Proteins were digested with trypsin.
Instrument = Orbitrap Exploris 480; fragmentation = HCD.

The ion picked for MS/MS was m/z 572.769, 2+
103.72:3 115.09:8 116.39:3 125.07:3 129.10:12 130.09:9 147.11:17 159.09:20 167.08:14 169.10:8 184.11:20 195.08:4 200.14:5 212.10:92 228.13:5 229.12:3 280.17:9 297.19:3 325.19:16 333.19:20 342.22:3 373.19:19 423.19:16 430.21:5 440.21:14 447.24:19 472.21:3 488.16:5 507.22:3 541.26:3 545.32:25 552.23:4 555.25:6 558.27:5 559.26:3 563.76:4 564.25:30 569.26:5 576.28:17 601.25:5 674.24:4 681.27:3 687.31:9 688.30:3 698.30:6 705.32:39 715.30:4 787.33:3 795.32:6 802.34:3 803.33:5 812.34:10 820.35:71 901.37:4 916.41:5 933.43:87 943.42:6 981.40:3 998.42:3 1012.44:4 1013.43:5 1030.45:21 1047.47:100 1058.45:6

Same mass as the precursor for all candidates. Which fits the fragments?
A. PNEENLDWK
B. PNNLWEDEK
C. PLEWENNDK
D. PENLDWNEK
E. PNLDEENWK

Select E (PNLDEENWK).

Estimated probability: 0.99
Assigned peaks:
ion	m/z
y8	1047.47
b2	212.10
y7	933.43
y6	820.35
y5	705.32
prec-NH3²⁺	564.25
y8-NH3	1030.45
y2	333.19
a2	184.11
immonium W	159.09
y3	447.24
y4	576.28
y1	147.11
b4-NH3	423.19
b3	325.19
b4	440.21
y1-H2O	129.10
b7	812.34
y1-NH3	130.09
y5-H2O	687.31
b6	698.30
b7-NH3	795.32
int NL-CO	200.14
int NL	228.13
y3-NH3	430.21
b5	569.26
y6-NH3	803.33
int DEEN	488.16
y4-H2O	558.27
y7-NH3	916.41
b2-NH3	195.08
b5-NH3	552.23
prec-H2O²⁺	563.76
y6-H2O	802.34
b6-NH3	681.27
int NLDE	472.21
b8	998.42
a3	297.19
y4-NH3	559.26
b8-NH3	981.40